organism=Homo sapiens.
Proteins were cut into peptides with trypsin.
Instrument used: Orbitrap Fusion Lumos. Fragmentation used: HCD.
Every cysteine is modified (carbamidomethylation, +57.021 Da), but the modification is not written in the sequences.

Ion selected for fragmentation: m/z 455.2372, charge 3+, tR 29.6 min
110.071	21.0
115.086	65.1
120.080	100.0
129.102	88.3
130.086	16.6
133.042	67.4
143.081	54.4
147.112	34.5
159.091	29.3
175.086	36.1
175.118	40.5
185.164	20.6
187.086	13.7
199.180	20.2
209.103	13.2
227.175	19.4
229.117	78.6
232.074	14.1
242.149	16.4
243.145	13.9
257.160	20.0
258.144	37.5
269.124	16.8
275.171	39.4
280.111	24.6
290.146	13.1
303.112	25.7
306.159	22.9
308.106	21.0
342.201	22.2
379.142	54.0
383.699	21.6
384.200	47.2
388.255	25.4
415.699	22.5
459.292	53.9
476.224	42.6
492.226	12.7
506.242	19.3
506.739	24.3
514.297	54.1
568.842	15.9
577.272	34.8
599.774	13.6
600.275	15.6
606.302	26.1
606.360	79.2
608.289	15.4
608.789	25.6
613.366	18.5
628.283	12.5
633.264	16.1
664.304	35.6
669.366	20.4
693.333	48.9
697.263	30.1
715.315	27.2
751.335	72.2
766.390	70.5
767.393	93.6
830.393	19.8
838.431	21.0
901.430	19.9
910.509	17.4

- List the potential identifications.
  NKTGLVSSTWDR
P(correct): 0.99
Competing matches: none found

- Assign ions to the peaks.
  y_6 (751.335), b_5 (514.297), y_3 (476.224), y_1 (175.118), y_5 (664.304), y_4 (577.272), imm(W) (159.091), b_6 (613.366), b_2 (243.145), y_2 (290.146)

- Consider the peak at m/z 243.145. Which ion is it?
  m/z 243.145 = b_2; the first 2 residues (NK), charge 1+.

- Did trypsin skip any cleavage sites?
  After K2; 1 in total.